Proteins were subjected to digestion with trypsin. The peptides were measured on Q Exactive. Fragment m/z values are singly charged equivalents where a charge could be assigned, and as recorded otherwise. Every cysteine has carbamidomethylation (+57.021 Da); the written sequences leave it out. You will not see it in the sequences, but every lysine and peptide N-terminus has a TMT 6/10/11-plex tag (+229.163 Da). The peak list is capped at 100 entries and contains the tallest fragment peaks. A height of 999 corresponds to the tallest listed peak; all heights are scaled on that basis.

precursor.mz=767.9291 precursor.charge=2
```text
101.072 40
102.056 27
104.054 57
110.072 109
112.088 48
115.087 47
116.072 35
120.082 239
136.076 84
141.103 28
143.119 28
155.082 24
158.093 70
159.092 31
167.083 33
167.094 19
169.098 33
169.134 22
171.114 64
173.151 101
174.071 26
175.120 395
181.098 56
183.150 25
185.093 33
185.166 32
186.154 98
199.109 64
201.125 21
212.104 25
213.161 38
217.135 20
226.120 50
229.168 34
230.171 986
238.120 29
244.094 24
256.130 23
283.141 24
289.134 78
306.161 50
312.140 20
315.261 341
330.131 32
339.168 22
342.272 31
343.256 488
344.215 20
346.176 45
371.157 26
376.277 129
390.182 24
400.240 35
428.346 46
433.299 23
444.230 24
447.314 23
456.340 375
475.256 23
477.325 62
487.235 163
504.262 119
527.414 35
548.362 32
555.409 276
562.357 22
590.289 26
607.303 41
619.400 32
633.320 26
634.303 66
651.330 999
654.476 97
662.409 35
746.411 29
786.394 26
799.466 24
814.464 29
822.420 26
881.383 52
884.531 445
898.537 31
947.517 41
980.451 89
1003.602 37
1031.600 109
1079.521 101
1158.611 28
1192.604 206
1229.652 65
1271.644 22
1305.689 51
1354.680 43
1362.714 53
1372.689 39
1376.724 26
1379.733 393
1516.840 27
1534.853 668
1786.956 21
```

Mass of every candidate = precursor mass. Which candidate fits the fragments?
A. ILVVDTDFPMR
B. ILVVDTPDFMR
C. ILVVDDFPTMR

Option: C; peptide: ILVVDDFPTMR. Matches among the b and y ions: 10 for A, 10 for B and 14 for C.

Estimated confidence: confident, 99%
Ion assignments: 104.054 Imm-M; 112.088 Imm-R-17; 120.082 Imm-F; 158.093 y1-17; 171.114 int(PT-28); 175.120 y1; 181.098 int(PT-18); 185.166 int(LV-28); 199.109 int(PT); 213.161 int(LV); 230.171 intact tag; 289.134 y2-17; 306.161 y2; 315.261 a1; 330.131 int(VDD); 343.256 b1; 346.176 int(FPT); 390.182 y3-17; 428.346 a2; 456.340 b2; 487.235 y4-17; 504.262 y4; 527.414 a3; 555.409 b3; 633.320 y5-18; 634.303 y5-17; 651.330 y5; 654.476 b4; 881.383 y7; 884.531 b6; 980.451 y8; 1003.602 a7; 1031.600 b7; 1079.521 y9; 1192.604 y10; 1534.853 prec